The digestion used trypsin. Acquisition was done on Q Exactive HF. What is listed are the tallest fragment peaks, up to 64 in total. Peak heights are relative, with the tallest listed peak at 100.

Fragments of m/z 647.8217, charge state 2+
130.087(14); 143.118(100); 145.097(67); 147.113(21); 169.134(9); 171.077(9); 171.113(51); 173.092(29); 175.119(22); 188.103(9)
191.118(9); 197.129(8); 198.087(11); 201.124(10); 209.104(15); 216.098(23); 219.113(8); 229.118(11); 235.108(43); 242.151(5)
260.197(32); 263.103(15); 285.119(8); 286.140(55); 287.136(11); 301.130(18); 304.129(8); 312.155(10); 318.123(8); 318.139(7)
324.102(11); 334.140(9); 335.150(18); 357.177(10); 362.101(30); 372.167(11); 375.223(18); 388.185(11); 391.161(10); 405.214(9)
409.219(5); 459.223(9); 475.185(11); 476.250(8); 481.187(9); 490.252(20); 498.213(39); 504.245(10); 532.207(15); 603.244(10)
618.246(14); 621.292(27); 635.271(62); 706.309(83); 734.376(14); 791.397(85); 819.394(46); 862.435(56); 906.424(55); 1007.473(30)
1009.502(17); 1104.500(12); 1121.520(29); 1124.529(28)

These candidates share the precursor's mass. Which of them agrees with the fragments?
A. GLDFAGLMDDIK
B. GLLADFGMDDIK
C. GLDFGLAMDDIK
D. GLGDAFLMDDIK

A - GLDFAGLMDDIK.

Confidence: 0.99
Peak identities: a2+ = 143.118; y7+ = 791.397; y8+ = 862.435; b3+ = 286.140; b2+ = 171.113; y2+ = 260.197; internal MDD = 362.101; y10+ = 1124.529; y5+ = 621.292; y1+ = 147.113; y4+ = 490.252; y3+ = 375.223; y9+ = 1009.502; y6+ = 734.376; y1-NH3+ = 130.087; internal LMDD = 475.185; b5+ = 504.245; internal DFAG = 391.161; internal DFA = 334.140; a5+ = 476.250; internal AGL = 242.151